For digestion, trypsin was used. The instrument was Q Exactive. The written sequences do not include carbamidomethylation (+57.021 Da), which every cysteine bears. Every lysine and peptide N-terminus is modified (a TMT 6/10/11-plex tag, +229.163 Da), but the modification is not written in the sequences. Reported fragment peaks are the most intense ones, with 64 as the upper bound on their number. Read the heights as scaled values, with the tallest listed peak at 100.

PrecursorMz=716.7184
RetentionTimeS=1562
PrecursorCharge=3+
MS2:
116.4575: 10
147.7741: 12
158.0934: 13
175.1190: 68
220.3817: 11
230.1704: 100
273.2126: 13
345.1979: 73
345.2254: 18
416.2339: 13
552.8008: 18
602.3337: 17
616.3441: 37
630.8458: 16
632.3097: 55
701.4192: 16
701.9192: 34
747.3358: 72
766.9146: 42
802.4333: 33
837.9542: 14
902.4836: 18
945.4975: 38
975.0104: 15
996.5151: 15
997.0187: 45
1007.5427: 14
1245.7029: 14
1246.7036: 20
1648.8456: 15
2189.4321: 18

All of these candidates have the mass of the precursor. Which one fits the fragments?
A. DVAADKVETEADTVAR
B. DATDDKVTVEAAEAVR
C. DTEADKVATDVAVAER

DATDDKVTVEAAEAVR, option B. b and y ions matched in the spectrum: 4 for A, 15 for B and 5 for C.

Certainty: 0.99
Matched peaks:
158.09  y(1)-NH3
175.12  y(1)
230.17  whole tag
345.20  b(1)
345.23  y(3)
416.23  b(2)
552.80  b(6) 2+
602.33  b(7) 2+
616.34  y(6)
632.31  b(4)
701.42  y(11) 2+
747.34  b(5)
766.91  b(10) 2+
802.43  b(11) 2+
837.95  b(12) 2+
902.48  b(13) 2+
945.50  y(9)